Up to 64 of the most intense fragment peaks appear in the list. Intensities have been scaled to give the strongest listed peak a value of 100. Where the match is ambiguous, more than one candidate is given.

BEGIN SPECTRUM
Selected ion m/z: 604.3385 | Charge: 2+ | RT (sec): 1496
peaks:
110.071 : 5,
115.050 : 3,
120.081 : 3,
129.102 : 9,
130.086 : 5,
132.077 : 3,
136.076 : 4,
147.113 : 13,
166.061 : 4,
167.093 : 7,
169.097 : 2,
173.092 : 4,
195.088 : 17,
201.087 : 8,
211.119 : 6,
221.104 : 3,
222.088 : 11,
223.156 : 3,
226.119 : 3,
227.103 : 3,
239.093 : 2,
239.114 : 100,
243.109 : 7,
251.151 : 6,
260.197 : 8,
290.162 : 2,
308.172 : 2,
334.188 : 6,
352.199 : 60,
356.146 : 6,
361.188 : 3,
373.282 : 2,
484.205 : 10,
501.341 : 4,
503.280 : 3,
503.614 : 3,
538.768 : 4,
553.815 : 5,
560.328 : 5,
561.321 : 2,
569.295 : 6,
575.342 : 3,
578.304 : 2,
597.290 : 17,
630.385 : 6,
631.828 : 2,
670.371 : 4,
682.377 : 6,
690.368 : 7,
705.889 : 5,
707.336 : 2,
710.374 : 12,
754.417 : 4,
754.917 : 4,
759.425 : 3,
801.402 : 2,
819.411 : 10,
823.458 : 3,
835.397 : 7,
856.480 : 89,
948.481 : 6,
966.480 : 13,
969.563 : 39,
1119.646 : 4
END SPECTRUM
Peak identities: 147.113: y1; 260.197: y2; 373.282: y3; 501.341: y4; 630.385: y5; 759.425: y6; 856.480: y7; 969.563: y8; 553.815: y9^2+; 239.114: b2; 352.199: b3; 707.336: b6; 835.397: b7; 948.481: b8; 129.102: y1-H2O; 130.086: y1-NH3; 221.104: b2-H2O; 334.188: b3-H2O; 211.119: a2; 223.156: int(HL-CO); 227.103: int(PE); 251.151: int(HL); 356.146: int(PEE); 484.205: int(PEEQ); 597.290: int(PEEQL); 710.374: int(PEEQLL); 110.071: imm. H
Putative peptide: THLPEEQLLK (0.99)
Formula: C54H90N14O17
Monoisotopic mass: 1206.6608 Da
Error: +1.3 ppm
Matched intensity: 71%
Backbone bonds with an ion: 9 of 9
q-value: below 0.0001
Measured neutral mass: 1206.662 Da
Order not fixed by the main ion series: none

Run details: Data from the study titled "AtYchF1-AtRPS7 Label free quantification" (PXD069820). The material is from Arabidopsis thaliana. Total protein from 11-day-old whole seedlings, chloroform-methanol precipitation, urea lysis, DTT/iodoacetamide, overnight tryptic digestion, C18 desalting; label-free LC-MS/MS on an Orbitrap Fusion Lumos. For digestion, trypsin was used. Tandem mass spectra were obtained on Orbitrap Fusion Lumos by means of HCD fragmentation.